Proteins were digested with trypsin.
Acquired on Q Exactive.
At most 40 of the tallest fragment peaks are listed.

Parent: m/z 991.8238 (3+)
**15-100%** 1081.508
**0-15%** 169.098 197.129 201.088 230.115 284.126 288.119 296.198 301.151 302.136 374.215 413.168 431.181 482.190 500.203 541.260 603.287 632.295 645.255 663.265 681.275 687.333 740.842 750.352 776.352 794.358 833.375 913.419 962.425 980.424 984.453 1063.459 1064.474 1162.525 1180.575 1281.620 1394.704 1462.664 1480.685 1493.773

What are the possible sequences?
1. ETAESYLGETVTQAVITVPAYFNDAQR, high, 99%

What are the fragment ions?
169.098: internal-PA
197.129: internal-VP
201.088: internal-AE
230.115: internal-TQ
284.126: b3-H2O
288.119: internal-AES
301.151: internal-TQA
302.136: b3
374.215: y3
413.168: b4-H2O
431.181: b4
500.203: b5-H2O
541.260: y9++
603.287: y5
663.265: b6-H2O
681.275: b6
750.352: y6
776.352: b7-H2O
794.358: b7
833.375: b8-H2O
913.419: y7
962.425: b9-H2O
980.424: b9
984.453: y8
1063.459: b10-H2O
1064.474: y9-NH3
1081.508: y9
1162.525: b11-H2O
1180.575: y10
1281.620: y11
1394.704: y12
1462.664: b14-H2O
1480.685: b14
1493.773: y13

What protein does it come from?
Chaperone protein DnaK (dnaK, Q57AD7), residues 125 to 151.

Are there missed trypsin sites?
No, none.

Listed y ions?
y3, y5, y6, y7, y8, y9, y10, y11, y12 and y13.

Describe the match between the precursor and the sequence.
Since the calculated m/z is 991.8207, the error works out to +3.1 ppm.